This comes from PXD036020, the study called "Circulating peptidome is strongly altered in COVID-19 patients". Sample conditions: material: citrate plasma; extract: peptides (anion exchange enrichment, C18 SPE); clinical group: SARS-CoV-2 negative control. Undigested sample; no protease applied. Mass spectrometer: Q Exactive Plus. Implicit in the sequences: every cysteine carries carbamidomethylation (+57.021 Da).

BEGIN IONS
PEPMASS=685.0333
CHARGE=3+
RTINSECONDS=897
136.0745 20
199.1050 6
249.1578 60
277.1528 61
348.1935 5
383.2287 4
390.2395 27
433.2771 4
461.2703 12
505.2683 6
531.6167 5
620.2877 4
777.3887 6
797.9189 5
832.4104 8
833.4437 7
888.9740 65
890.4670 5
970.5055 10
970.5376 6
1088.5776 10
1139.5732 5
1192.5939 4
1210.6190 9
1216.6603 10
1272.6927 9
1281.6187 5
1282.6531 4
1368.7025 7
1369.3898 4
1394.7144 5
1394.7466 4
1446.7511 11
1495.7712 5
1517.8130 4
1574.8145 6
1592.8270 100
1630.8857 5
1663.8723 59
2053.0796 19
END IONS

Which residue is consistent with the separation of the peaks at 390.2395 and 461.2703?
The peaks are 71.0308 apart, matching alanine (A) with residue mass 71.0371.

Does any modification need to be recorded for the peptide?
The answer is no.

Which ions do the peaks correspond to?
y4 = 505.2683 | y5 = 620.2877 | y9 = 1139.5732 | y10 = 1210.6190 | y11 = 1281.6187 | y12 = 1394.7144 | y13 = 1495.7712 | y14 = 1592.8270 | y15 = 1663.8723 | y16^2 = 888.9740 | y17^2 = 970.5055 | b2 = 277.1528 | b3 = 390.2395 | b4 = 461.2703 | y10-H2O = 1192.5939 | y14-H2O = 1574.8145 | a2 = 249.1578 | a4 = 433.2771 | p = 2053.0796 | internal-YLA = 348.1935 | internal-LAPT = 383.2287 | imm(Y) = 136.0745

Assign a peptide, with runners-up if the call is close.
IYLAPTLAASRYLDKTEQ, 99%

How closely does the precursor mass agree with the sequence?
With a calculated m/z of 685.0370, the error comes to -5.4 ppm.